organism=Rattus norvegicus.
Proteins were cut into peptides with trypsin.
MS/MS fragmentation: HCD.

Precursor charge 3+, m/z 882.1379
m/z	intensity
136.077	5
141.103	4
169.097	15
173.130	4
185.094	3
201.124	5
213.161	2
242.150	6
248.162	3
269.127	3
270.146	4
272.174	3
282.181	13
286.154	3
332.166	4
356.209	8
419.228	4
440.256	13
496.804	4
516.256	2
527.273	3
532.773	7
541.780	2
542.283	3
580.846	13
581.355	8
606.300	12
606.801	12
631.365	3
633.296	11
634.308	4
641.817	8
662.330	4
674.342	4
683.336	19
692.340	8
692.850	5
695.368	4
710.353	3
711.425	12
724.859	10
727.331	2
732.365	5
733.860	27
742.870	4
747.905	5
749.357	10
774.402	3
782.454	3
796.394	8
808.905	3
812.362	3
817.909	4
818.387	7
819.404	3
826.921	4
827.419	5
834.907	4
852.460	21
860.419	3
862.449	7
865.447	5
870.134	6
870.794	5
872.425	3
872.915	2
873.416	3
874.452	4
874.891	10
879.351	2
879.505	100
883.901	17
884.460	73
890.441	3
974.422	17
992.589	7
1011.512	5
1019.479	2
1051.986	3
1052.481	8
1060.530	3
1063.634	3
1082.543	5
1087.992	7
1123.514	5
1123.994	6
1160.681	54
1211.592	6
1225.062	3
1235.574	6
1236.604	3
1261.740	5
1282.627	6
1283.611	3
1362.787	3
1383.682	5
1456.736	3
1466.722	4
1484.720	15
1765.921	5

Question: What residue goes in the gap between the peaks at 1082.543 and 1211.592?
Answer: gap=129.049; residue=glutamate (E); residue mass=129.043

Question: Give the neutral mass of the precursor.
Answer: The calculation (m/z − 1.00728) × 3 returns 2643.392 Da.

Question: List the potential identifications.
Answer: ERPPTELSTAEATTPALPAPTLQPR
Posterior probability: 99%
Alternative assignments: none in contention

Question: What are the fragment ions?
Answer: int(PA-CO) at 141.103 | int(PA) at 169.097 | int(LS-CO) at 173.130 | int(LS) at 201.124 | int(LQ) at 242.150 | b2-NH3 at 269.127 | int(TPA) at 270.146 | y2 at 272.174 | int(PAL) at 282.181 | b2 at 286.154 | y6++ at 356.209 | y8++ at 440.256 | y9++ at 496.804 | b10-H2O++ at 532.773 | b10++ at 541.780 | b10++ isotope at 542.283 | y11++ at 580.846 | b11++ at 606.300 | b11++ isotope at 606.801 | y12++ at 631.365 | b12-NH3++ at 633.296 | b12++ at 641.817 | b13-H2O++ at 683.336 | b13++ at 692.340 | b6 at 710.353 | y6 at 711.425 | b14-H2O++ at 733.860 | b14++ at 742.870 | y7 at 782.454 | b16-H2O++ at 817.909 | b16-NH3++ at 818.387 | b16++ at 826.921 | b16++ isotope at 827.419 | b17-H2O++ at 874.452 | y8 at 879.505 | y9 at 992.589 | b9 at 1011.512 | y10 at 1063.634 | b10 at 1082.543 | y11 at 1160.681 | b11 at 1211.592 | y12 at 1261.740 | b12 at 1282.627 | y13 at 1362.787 | b13 at 1383.682 | a14 at 1456.736 | b14-H2O at 1466.722 | b14 at 1484.720 | b17 at 1765.921